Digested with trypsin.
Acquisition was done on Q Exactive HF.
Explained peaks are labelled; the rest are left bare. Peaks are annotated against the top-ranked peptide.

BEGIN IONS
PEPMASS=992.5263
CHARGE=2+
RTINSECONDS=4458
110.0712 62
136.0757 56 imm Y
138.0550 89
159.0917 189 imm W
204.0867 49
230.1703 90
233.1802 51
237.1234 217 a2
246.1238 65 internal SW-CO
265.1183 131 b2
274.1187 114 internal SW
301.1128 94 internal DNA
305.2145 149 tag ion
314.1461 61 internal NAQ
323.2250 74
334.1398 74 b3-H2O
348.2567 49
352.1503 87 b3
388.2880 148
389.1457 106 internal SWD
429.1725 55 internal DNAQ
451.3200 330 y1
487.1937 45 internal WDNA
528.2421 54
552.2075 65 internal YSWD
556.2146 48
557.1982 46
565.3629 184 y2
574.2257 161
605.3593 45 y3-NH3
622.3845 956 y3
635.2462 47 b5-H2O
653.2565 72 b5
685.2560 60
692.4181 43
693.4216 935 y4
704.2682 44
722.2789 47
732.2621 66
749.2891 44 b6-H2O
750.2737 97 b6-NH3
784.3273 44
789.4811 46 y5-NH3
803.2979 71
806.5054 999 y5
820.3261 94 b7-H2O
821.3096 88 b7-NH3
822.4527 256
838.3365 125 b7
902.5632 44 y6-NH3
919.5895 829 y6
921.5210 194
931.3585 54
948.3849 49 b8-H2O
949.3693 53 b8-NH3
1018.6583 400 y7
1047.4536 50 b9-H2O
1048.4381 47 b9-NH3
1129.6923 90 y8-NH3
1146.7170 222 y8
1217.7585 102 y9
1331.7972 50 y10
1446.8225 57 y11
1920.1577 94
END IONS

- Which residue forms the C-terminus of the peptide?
  Lysine (K)

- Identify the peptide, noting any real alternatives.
  TYSWDNAQVILAGNK[+304.2071] (99%)

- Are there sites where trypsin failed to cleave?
  No missed cleavages.

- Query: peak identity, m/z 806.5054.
  Identity of m/z 806.5054: y5 - the last 5 residues (LAGNK), charge 1+.

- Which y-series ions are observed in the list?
  y1, y2, y3, y4, y5, y6, y7, y8, y9, y10 and y11.